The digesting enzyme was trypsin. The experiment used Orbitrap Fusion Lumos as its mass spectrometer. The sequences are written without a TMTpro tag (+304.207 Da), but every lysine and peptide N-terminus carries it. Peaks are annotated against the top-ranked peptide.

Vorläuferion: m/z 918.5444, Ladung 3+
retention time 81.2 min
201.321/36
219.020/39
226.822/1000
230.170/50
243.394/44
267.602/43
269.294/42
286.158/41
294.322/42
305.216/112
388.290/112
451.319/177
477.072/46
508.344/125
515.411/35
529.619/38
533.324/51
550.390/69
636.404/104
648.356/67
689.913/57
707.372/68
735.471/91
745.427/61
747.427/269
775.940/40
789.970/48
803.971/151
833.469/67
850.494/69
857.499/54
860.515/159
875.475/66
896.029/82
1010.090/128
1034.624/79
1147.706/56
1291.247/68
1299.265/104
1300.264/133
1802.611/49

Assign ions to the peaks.
  451.319 y1+ +K
  508.344 y2+ +G
  636.404 y3+ +Q
  735.471 y4+ +V
  850.494 y5+ +D
  1034.624 y7+ +AL
  1147.706 y8+ +I
  533.324 b2+ +ID
  648.356 b3+ +D
  689.913 b7++
  747.427 b8++ +D
  803.971 b9++ +I
  860.515 b10++ +I
  896.029 b11++ +A
  1010.090 b13++ +LD
  833.469 y5-NH3+
  305.216 cleaved tag

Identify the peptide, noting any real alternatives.
IDDLKGQDIIALDVQGK
Probability: 99%

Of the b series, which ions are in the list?
b2, b3, b7, b8, b9, b10, b11 and b13.

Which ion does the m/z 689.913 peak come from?
The peak at m/z 689.913 is assigned to b7++, which represents the first 7 residues (IDDLKGQ), charge 2+.

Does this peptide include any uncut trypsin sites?
n = 1; after K5.

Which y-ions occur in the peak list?
y1, y2, y3, y4, y5, y7 and y8.